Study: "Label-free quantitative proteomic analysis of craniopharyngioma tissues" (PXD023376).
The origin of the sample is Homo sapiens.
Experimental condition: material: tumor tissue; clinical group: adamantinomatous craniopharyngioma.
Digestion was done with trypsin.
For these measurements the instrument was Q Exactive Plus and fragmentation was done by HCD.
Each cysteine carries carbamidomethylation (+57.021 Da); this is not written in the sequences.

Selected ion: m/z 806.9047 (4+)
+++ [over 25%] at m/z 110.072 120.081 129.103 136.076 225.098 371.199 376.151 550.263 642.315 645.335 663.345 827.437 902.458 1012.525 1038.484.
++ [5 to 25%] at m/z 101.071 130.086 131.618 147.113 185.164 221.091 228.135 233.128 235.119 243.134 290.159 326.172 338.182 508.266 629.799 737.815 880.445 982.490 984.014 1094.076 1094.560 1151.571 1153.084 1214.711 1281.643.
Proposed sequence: HSLPDLPYDYGALEPHINAQIMQLHHSK
Posterior probability: 90%
Modified residues: none; Share of listed intensity explained: 78%; Bond coverage: 13 of 27; From protein: Superoxide dismutase [Mn], mitochondrial (SOD2, P04179); Residues: 26-53; Protein's organism: Homo sapiens
Peak identities:
147.113 y1
371.199 y3
508.266 y4
880.445 y7
827.437 y14++
984.014 y17++
1012.525 y18++
1094.076 y19++
1151.571 y20++
1281.643 y22++
225.098 b2
338.182 b3
550.263 b5
663.345 b6
1038.484 b9
629.799 b11++
129.103 y1-H2O
130.086 y1-NH3
645.335 b6-H2O
221.091 internal-YG
228.135 internal-IN
235.119 internal-PH
243.134 internal-LE
326.172 internal-LPD
376.151 internal-PYD
101.071 Imm-Q
110.072 Imm-H
136.076 Imm-Y